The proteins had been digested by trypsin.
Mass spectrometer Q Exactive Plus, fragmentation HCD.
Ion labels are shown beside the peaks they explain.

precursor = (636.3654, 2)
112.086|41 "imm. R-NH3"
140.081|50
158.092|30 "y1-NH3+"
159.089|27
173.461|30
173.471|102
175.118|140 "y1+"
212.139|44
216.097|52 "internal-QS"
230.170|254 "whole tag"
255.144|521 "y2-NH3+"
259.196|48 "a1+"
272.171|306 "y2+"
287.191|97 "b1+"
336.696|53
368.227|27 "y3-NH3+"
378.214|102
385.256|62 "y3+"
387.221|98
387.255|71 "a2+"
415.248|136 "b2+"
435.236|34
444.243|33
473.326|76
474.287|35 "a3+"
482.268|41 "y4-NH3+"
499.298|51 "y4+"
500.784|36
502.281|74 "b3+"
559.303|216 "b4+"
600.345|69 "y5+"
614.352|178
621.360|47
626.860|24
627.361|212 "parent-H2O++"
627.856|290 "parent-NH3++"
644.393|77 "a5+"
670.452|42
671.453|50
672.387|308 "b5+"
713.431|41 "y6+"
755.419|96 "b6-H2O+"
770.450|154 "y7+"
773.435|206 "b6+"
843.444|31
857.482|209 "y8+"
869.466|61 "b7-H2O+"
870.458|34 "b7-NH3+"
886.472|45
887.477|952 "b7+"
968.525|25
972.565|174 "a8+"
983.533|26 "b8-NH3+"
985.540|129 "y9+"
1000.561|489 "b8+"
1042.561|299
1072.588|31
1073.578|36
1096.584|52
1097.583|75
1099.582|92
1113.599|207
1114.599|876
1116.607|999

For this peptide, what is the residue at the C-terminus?
R, that is, arginine.

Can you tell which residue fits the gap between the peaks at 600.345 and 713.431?
The gap amounts to 113.086; the matching residue is leucine or isoleucine (L/I) at residue mass 113.084.

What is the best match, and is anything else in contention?
[TMT6plex]-GQSGITNIPR
Probability correct: 99%

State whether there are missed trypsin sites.
No missed sites.